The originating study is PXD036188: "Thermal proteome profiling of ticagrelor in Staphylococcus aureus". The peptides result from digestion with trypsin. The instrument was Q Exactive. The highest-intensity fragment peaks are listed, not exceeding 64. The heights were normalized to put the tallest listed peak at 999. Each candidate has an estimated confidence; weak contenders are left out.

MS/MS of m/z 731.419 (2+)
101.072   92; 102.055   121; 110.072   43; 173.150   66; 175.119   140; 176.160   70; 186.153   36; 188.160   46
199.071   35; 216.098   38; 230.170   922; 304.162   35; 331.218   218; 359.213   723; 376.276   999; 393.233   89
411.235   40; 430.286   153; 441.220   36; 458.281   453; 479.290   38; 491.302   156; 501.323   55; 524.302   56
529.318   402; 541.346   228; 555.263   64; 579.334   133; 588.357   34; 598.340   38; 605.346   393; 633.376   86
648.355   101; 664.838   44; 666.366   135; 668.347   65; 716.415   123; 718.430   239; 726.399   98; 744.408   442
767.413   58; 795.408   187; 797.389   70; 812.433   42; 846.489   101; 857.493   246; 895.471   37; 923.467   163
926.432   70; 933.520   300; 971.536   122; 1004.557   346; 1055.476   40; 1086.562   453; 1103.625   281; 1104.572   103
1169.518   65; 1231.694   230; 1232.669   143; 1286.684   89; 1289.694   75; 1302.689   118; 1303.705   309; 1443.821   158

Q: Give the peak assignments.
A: 376.276: y1 | 230.170: intact tag | 359.213: b1 | 458.281: b2 | 1086.562: b8 | 744.408: b5 | 529.318: b3 | 605.346: y3 | 1004.557: y7 | 933.520: y6 | 1103.625: y8 | 857.493: b6 | 718.430: y4 | 331.218: a1 | 491.302: y2 | 430.286: a2 | 716.415: a5 | 971.536: b7 | 102.055: immonium E | 846.489: y5 | 726.399: b5-H2O | 101.072: immonium Q | 501.323: a3 | 216.098: internal SQ | 598.340: b4-H2O

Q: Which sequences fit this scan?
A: [TMT6plex]-EVASQINDK[TMT6plex] (near certain, 99%)

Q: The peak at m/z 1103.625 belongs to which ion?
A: m/z 1103.625 is y8: the last 8 residues (VASQINDK), charge 1+.

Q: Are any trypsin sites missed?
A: No missed sites.

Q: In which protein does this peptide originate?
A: Glycerol-3-phosphate dehydrogenase [NAD(P)+] (gpsA_1, A0A0D6GYQ6), residues 86 to 94 (other genes whose proteins hold it: 1).